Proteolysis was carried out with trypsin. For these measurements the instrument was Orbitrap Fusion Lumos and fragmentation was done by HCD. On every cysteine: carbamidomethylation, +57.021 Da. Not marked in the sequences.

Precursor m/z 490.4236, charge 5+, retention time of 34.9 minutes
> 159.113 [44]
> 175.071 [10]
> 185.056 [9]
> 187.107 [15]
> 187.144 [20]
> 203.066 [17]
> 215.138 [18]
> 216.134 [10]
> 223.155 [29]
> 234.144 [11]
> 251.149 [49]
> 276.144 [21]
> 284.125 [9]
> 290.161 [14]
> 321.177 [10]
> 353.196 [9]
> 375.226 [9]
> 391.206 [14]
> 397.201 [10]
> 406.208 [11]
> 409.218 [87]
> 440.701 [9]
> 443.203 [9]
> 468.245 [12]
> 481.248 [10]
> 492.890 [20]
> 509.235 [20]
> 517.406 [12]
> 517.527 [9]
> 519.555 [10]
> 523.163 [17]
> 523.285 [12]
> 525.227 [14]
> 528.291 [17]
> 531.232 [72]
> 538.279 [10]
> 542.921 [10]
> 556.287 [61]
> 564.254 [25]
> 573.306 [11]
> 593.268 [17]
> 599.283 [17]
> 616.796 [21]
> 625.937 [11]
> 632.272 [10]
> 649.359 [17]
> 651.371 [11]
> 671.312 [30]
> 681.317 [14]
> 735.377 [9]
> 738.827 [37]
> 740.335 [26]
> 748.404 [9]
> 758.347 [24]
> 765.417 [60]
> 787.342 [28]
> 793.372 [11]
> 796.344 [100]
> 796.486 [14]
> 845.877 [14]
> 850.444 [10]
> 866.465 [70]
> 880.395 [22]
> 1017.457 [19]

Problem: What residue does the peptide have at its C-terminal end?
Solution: Lysine (K)

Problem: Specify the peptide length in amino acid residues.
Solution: Peptide length = 22 residues.

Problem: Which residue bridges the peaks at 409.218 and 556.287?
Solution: Between the peaks lies a gap of 147.069, matching phenylalanine (F), for which the residue mass is 147.068.

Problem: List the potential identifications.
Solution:
1) HITGFDSVDDESKHSGHMFSSK 99%

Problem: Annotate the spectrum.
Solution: {"y2+": 234.144, "y3+": 321.177, "y4+": 468.245, "y5+": 599.283, "y7+": 793.372, "y8+": 880.395, "y8++": 440.701, "y9+": 1017.457, "y9++": 509.235, "y11++": 616.796, "y12++": 681.317, "y13++": 738.827, "y13+++": 492.890, "y14++": 796.344, "y14+++": 531.232, "y15++": 845.877, "y15+++": 564.254, "y16+++": 593.268, "b2+": 251.149, "b4+": 409.218, "b5+": 556.287, "b6+": 671.312, "b7+": 758.347, "y2-H2O+": 216.134, "y14-H2O++": 787.342, "b4-H2O+": 391.206, "b5-H2O+": 538.279, "b7-H2O+": 740.335, "a2+": 223.155, "a5+": 528.291, "SV-CO internal": 159.113, "SS internal": 175.071, "DS-H2O internal": 185.056, "SV internal": 187.107, "IT-CO internal": 187.144, "DS internal": 203.066, "IT internal": 215.138}